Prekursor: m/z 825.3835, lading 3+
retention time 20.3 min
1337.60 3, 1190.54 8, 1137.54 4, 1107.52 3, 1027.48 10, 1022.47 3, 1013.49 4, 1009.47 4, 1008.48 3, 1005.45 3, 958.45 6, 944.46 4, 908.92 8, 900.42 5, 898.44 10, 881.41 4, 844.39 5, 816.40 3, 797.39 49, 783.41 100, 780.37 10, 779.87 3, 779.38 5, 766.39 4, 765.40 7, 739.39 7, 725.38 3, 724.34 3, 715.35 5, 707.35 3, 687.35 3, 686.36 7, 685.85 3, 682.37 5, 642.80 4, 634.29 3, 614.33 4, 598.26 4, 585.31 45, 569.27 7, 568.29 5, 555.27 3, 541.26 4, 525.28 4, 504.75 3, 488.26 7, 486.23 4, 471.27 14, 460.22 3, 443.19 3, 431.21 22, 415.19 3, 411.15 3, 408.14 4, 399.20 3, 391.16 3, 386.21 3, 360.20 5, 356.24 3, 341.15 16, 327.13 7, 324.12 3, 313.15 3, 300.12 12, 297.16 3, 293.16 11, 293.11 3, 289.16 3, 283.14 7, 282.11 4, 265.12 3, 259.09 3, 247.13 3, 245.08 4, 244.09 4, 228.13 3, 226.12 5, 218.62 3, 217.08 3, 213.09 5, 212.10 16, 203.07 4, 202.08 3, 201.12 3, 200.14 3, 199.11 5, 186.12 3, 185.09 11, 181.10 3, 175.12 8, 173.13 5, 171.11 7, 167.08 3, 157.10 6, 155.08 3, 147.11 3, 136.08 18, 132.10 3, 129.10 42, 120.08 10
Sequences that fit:
  AKRDPNDPNEFYEDPTPGAAGGR (0.99)
Modified residues: none; Calculated mass: 2473.1258 Da; Mass error: +1.1 ppm; Explained intensity: 67%; Measured neutral mass: 2473.129 Da
Annotation: imm. F at 120.08, imm. Y at 136.08, internal PG at 155.08, internal PT-CO at 171.11, y1 at 175.12, internal PT-H2O at 181.10, internal DP-CO at 185.09, internal PT at 199.11, b2 at 200.14, internal PN at 212.10, internal DP at 213.09, internal ED-CO at 217.08, internal PGA at 226.12, internal NE at 244.09, internal ED at 245.08, internal YE-CO at 265.12, y3 at 289.16, internal YE at 293.11, y7(2+) at 293.16, internal PGAA at 297.16, internal DPN at 327.13, internal PNE at 341.15, b3 at 356.24, y4 at 360.20, internal NEF at 391.16, b7(2+) at 399.20, internal YED at 408.14, b4 at 471.27, y6 at 488.26, b9(2+) at 504.75, y7-NH3 at 568.29, b10(2+) at 569.27, y7 at 585.31, b11-NH3(2+) at 634.29, b11(2+) at 642.80, b6 at 682.37, y8 at 686.36, b12(2+) at 724.34, y9-H2O at 765.40, y9-NH3 at 766.39, b7-H2O at 779.38, b7-NH3 at 780.37, y9 at 783.41, b7 at 797.39, y10-NH3 at 881.41, y10 at 898.44, b9 at 1008.48, y11-H2O at 1009.47, y11 at 1027.48, b10 at 1137.54, y12 at 1190.54, y13 at 1337.60

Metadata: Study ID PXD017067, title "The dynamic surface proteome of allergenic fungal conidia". Cleaved with trypsin. Data acquired on Q Exactive.